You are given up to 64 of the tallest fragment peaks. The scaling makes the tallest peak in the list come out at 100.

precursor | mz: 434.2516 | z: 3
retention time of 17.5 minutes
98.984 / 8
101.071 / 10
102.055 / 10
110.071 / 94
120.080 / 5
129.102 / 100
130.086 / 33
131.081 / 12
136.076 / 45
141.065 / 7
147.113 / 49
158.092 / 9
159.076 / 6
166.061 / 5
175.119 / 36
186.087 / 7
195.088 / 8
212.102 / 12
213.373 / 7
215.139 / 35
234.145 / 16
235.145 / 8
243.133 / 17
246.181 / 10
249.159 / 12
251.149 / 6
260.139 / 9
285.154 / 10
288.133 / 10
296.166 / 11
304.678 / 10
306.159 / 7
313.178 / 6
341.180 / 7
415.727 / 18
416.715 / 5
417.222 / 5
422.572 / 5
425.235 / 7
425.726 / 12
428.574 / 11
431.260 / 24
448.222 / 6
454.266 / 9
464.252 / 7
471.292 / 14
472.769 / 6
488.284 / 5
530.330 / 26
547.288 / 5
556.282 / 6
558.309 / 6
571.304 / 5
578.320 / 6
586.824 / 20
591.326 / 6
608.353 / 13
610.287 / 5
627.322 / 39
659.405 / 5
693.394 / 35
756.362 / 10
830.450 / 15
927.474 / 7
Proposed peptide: KGTALHYVGQVK (confident)
Modified residues: none | Explained intensity: 65% | Bond coverage: 9 of 11 | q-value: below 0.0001 | Neutral mass: 1299.733 Da | Order not shown by the fragments: T3-L5
Peak identities: 129.102 y1-H2O, 110.071 Imm-H, 147.113 y1, 136.076 Imm-Y, 693.394 y6, 130.086 y1-NH3, 530.330 y5, 431.260 y4, 586.824 y11^2, 415.727 y7^2, 830.450 y7, 471.292 b5, 608.353 b6, 131.081 internal GT-CO, 296.166 b6-NH3^2, 428.574 p-NH3^3, 285.154 internal VGQ, 246.181 y2, 101.071 Imm-Q, 304.678 b6^2, 158.092 internal GQ-CO, 454.266 b5-NH3, 341.180 b4-NH3, 186.087 internal GQ, 464.252 b9^2, 141.065 internal GT-H2O, 591.326 b6-NH3, 448.222 internal YVGQ, 558.309 y10^2, 251.149 internal LH, 159.076 internal GT

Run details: This sample is of Maribacter sp. MAR_2009_72 origin. Recorded for this sample: strain: MAR_2009_72 (DSM 29384); material: cells; medium: HaHa_100V with 0.3 g/L casamino acids; treatment: galactose; dose: 2 g/L; time: harvest at OD600 0.25. Protease for the digest: trypsin. Fragmentation by HCD; spectra measured on Q Exactive HF.